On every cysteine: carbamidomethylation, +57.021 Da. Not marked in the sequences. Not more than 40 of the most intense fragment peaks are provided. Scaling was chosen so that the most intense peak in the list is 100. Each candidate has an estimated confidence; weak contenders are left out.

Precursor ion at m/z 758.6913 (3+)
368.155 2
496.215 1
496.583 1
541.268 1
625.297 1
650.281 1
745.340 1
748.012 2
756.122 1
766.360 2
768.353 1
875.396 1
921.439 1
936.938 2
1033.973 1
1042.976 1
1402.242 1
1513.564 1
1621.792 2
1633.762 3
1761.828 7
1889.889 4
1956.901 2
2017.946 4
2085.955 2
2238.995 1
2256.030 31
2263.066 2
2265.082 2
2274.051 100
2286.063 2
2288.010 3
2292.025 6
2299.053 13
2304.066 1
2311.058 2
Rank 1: QQQQQQQQQQEYHELFR
Chance of being right: 0.90
Other contenders: n/a
Molecular formula: C96H144N32O33 | Monoisotopic mass: 2273.0574 Da | Mass error: -2.3 ppm | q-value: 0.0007 | From protein: Serine/threonine-protein kinase SIK3 (Sik3, Q6P4S6) | Position in protein: 1052-1068 | Neutral mass: 2273.052 Da | Order not fixed by the main ion series: Q9-R17
Peak labels:
p	2274.05
y13	1761.83
y14	1889.89
y15	2017.95
y12	1633.76
y14-NH3++	936.94
b3-NH3	368.16
y9++	625.30
b4-NH3	496.22

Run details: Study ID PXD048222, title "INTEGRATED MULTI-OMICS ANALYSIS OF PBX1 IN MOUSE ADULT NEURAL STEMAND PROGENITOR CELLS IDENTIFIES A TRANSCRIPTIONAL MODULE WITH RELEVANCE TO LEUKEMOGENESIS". In terms of species, the sample is from Mus musculus. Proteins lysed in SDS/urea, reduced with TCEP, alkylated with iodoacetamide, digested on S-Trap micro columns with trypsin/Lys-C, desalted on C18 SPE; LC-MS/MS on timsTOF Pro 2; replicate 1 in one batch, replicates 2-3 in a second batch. Protease used: trypsin. The mass spectrometer was timsTOF Pro 2. The software merged each recognised isotope cluster into one peak at charge 1.